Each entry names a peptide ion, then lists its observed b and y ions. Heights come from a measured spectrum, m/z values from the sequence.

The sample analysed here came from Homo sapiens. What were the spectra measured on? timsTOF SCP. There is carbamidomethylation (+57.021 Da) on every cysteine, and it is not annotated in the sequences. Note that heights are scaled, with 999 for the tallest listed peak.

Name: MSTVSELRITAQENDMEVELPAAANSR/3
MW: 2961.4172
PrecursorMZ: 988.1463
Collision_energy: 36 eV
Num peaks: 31
262.151 131 y(2)
320.127 204 b(3)
343.683 856 y(7)++
400.225 351 y(8)++
419.196 77 b(4)
447.231 169 y(4)
464.746 160 y(9)++
514.280 252 y(10)++
518.268 358 y(5)
589.305 287 y(6)
635.271 128 b(6)
659.345 259 b(12)++
686.358 999 y(7)
723.867 239 b(13)++
748.355 169 b(7)
780.888 243 b(14)++
799.442 220 y(8)
838.401 137 b(15)++
903.922 211 b(16)++
904.456 144 b(8)
922.926 163 y(17)++
928.485 179 y(9)
968.443 214 b(17)++
1017.540 89 b(9)
1017.977 287 b(18)++
1027.553 80 y(10)
1082.498 70 b(19)++
1118.587 80 b(10)
1139.041 134 b(20)++
1156.596 67 y(11)
1189.625 32 b(11)

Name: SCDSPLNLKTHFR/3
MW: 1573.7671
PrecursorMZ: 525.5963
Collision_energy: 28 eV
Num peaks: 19
248.070 320 b(2)
322.187 731 y(2)
344.698 401 y(5)++
363.097 507 b(3)
401.240 645 y(6)++
450.129 53 b(4)
458.262 43 y(7)++
459.246 315 y(3)
514.804 315 y(8)++
547.182 100 b(5)
560.294 535 y(4)
563.330 636 y(9)++
606.846 368 y(10)++
664.359 999 y(11)++
688.389 550 y(5)
744.375 234 y(12)++
801.473 220 y(6)
915.516 210 y(7)
1028.600 205 y(8)

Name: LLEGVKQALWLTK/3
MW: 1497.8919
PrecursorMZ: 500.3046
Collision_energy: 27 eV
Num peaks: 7
227.175 643 b(2)
361.245 551 y(3)
547.324 999 y(4)
636.869 838 y(11)++
693.411 758 y(12)++
731.445 723 y(6)
859.504 241 y(7)

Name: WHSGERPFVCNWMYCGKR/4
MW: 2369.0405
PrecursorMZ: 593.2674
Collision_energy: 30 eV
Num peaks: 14
324.146 999 b(2)
342.168 546 y(5)++
360.235 564 y(3)
411.178 833 b(3)
499.236 879 b(8)++
520.266 611 y(4)
548.770 518 b(9)++
628.785 509 b(10)++
637.765 213 y(9)++
683.329 592 y(5)
685.807 786 b(11)++
687.299 777 y(10)++
814.370 102 y(6)
850.395 629 b(7)

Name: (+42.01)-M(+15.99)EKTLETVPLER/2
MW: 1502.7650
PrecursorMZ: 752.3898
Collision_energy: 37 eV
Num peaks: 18
304.162 166 y(2)
319.096 159 b(2)
417.246 106 y(3)
447.191 95 b(3)
514.298 999 y(4)
548.238 280 b(4)
613.367 207 y(5)
661.323 155 b(5)
714.414 322 y(6)
790.365 143 b(6)
843.457 600 y(7)
891.413 84 b(7)
956.541 251 y(8)
990.481 287 b(8)
1057.589 498 y(9)
1185.684 152 y(10)
1314.726 99 y(11)
1329.661 42 b(11)

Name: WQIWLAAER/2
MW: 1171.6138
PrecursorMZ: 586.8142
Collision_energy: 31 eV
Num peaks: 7
315.145 555 b(2)
428.229 547 b(3)
446.236 999 y(4)
559.320 634 y(5)
745.399 611 y(6)
858.483 587 y(7)
986.542 159 y(8)

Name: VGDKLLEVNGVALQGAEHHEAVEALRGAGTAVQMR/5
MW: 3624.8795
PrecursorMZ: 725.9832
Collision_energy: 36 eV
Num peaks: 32
272.124 692 b(3)
353.189 509 y(6)++
378.219 500 b(7)++
400.219 999 b(4)
484.774 547 b(9)++
513.285 720 b(10)++
513.303 807 b(5)
533.286 663 y(4)
562.819 624 b(11)++
580.322 365 y(11)++
598.338 692 b(12)++
604.324 528 y(5)
615.840 720 y(12)++
626.387 519 b(6)
680.362 202 y(13)++
729.896 528 y(14)++
755.430 692 b(7)
762.393 471 y(7)
765.414 451 y(15)++
829.936 874 y(16)++
854.498 586 b(8)
890.451 115 y(9)
898.465 451 y(17)++
966.995 615 y(18)++
968.541 423 b(9)
1025.563 432 b(10)
1031.516 519 y(19)++
1067.035 567 y(20)++
1095.545 432 y(21)++
1124.631 173 b(11)
1195.668 413 b(12)
1386.702 279 y(27)++

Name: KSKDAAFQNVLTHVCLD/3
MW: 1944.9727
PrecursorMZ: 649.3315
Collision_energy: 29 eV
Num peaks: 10
374.703 870 b(7)++
407.159 500 y(3)
438.732 999 b(8)++
459.256 474 b(4)
495.754 887 b(9)++
545.288 310 b(10)++
601.330 250 b(6)
744.334 181 y(6)
748.399 405 b(7)
857.419 190 y(7)

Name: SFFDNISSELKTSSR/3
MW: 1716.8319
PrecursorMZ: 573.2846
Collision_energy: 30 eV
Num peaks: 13
235.108 142 b(2)
450.231 392 y(4)
497.762 999 y(9)++
554.304 346 y(10)++
578.326 250 y(5)
611.325 324 y(11)++
668.839 324 y(12)++
691.410 216 y(6)
742.373 131 y(13)++
820.452 51 y(7)
994.516 227 y(9)
1107.600 255 y(10)
1221.643 267 y(11)

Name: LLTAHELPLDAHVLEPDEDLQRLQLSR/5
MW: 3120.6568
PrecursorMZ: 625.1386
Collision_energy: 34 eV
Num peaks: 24
227.175 250 b(2)
333.184 455 b(6)++
399.260 367 b(4)
438.253 309 b(8)++
450.772 485 y(7)++
503.294 485 y(4)
507.314 999 y(8)++
536.319 242 b(5)
552.308 272 b(10)++
564.828 558 y(9)++
616.378 88 y(5)
629.349 478 y(10)++
665.362 294 b(6)
686.863 191 y(11)++
735.389 404 y(12)++
762.433 367 b(14)++
778.446 375 b(7)
799.910 147 y(13)++
856.452 588 y(14)++
875.480 323 b(16)++
875.499 338 b(8)
905.987 323 y(15)++
988.583 147 b(9)
1010.035 485 y(17)++